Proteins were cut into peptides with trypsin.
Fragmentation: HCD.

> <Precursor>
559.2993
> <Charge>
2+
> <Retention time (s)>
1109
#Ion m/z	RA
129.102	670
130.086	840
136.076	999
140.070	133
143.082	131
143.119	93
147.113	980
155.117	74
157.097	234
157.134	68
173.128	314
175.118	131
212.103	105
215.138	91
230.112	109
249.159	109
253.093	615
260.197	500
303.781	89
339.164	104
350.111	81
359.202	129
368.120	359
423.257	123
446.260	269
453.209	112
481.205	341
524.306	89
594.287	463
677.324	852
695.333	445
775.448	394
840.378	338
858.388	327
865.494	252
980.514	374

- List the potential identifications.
  HDDLLTYIK
Assignment confidence: confident

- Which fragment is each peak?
  147.11 = y1; 260.20 = y2; 423.26 = y3; 524.31 = y4; 865.49 = y7; 980.51 = y8; 253.09 = b2; 368.12 = b3; 481.21 = b4; 594.29 = b5; 695.33 = b6; 858.39 = b7; 129.10 = y1-H2O; 130.09 = y1-NH3; 350.11 = b3-H2O; 677.32 = b6-H2O; 339.16 = b6-H2O(2+); 840.38 = b7-H2O; 453.21 = a4; 215.14 = int. LT; 136.08 = immonium Y

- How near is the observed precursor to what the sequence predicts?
  The error is +2.3 ppm, given a calculated m/z of 559.2980.